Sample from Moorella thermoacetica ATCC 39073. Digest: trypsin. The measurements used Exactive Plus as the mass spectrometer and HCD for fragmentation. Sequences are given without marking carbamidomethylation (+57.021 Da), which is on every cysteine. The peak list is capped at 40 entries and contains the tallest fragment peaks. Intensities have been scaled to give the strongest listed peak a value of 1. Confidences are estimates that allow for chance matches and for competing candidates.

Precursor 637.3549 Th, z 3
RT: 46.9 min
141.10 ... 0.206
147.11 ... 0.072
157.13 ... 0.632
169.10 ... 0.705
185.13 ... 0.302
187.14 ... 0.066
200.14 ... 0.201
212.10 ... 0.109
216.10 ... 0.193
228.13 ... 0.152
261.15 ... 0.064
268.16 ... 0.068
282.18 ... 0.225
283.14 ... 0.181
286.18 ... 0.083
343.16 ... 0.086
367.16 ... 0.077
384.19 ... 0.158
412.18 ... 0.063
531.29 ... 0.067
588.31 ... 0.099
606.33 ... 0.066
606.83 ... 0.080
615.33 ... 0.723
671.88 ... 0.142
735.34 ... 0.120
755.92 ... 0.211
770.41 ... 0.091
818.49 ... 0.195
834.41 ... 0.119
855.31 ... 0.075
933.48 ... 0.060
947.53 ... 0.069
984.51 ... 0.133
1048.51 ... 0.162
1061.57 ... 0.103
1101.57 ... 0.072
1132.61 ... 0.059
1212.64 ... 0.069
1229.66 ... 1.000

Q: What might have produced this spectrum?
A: AITNPAIPANEGTFRPLK (99%)

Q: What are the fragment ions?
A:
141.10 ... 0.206 internal PA-CO
147.11 ... 0.072 y(1)
157.13 ... 0.632 a(2)
169.10 ... 0.705 internal PA
185.13 ... 0.302 b(2)
187.14 ... 0.066 none
200.14 ... 0.201 none
212.10 ... 0.109 internal NP
216.10 ... 0.193 internal TN
228.13 ... 0.152 none
261.15 ... 0.064 none
268.16 ... 0.068 b(3)-H2O
282.18 ... 0.225 internal PAI
283.14 ... 0.181 internal NPA
286.18 ... 0.083 b(3)
343.16 ... 0.086 none
367.16 ... 0.077 none
384.19 ... 0.158 internal TNPA
412.18 ... 0.063 internal PANE
531.29 ... 0.067 y(9)++
588.31 ... 0.099 none
606.33 ... 0.066 y(11)-H2O++
606.83 ... 0.080 y(11)-NH3++
615.33 ... 0.723 y(11)++
671.88 ... 0.142 y(12)++
735.34 ... 0.120 none
755.92 ... 0.211 y(14)++
770.41 ... 0.091 none
818.49 ... 0.195 y(7)
834.41 ... 0.119 none
855.31 ... 0.075 none
933.48 ... 0.060 none
947.53 ... 0.069 y(8)
984.51 ... 0.133 none
1048.51 ... 0.162 none
1061.57 ... 0.103 y(9)
1101.57 ... 0.072 none
1132.61 ... 0.059 y(10)
1212.64 ... 0.069 y(11)-NH3
1229.66 ... 1.000 y(11)